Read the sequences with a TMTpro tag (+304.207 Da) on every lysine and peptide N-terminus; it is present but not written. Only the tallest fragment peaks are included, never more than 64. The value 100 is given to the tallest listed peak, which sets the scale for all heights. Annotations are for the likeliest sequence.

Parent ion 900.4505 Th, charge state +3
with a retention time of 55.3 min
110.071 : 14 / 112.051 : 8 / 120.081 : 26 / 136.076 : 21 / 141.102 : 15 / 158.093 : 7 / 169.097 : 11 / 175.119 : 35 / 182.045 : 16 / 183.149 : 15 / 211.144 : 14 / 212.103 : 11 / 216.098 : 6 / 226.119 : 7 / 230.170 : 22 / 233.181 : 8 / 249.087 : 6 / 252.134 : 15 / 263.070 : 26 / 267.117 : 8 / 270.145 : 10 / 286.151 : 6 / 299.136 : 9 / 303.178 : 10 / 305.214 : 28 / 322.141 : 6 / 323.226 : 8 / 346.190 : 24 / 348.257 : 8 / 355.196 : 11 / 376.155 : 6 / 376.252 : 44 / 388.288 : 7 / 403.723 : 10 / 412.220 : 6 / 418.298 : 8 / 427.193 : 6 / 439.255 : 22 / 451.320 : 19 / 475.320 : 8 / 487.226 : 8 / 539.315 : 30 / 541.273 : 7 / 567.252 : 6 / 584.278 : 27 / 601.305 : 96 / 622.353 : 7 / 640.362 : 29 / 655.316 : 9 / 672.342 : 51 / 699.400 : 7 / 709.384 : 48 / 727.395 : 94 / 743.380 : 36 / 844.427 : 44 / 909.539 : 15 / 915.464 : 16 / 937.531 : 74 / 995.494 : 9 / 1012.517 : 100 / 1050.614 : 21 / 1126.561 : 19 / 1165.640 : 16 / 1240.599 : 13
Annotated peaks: y1 175.119, y2 303.178, y5 601.305, y6 672.342, y7 743.380, y8 844.427, y9 915.464, y10 1012.517, y11 1126.561, y12 1240.599, b1 376.252, b2 539.315, b3 640.362, b4 727.395, b6 937.531, b7 1050.614, b8 1165.640, y1-NH3 158.093, y2-NH3 286.151, y4-NH3 487.226, y5-NH3 584.278, y6-NH3 655.316, y10-NH3 995.494, b3-H2O 622.353, b4-H2O 709.384, a1 348.257, a4 699.400, a6 909.539, int(PA-CO) 141.102, int(PA) 169.097, int(PL-CO) 183.149, int(PL) 211.144, int(NP) 212.103, int(SQ) 216.098, int(PAT-H2O) 252.134, int(DM(ox)) 263.070, int(PAT) 270.145, int(PNS) 299.136, int(IDM(ox)) 376.155, int(PATAA) 412.220, int(PNSQ) 427.193, int(PLID) 439.255, immonium F 120.081, immonium Y 136.076, tag ion 305.214
Interpretation: AYTSPLIDM(ox)FNNPATAAPNSQR
Assignment confidence: secure, 99%
Mods: oxidation on M9
Formula: C111[13C]7H184N30[15N]2O38S
Share of listed intensity explained: 85%
Bonds covered: 17 of 21
Species: Homo sapiens
Neutral mass: 2698.330 Da

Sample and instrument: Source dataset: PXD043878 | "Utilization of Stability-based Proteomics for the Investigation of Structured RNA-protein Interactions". The biological material was derived from Homo sapiens. Experimental condition: strain: LNCaP; material: nuclear lysate. The proteins had been digested by trypsin. Precursors were fragmented using HCD; instrument: Orbitrap Exploris 480.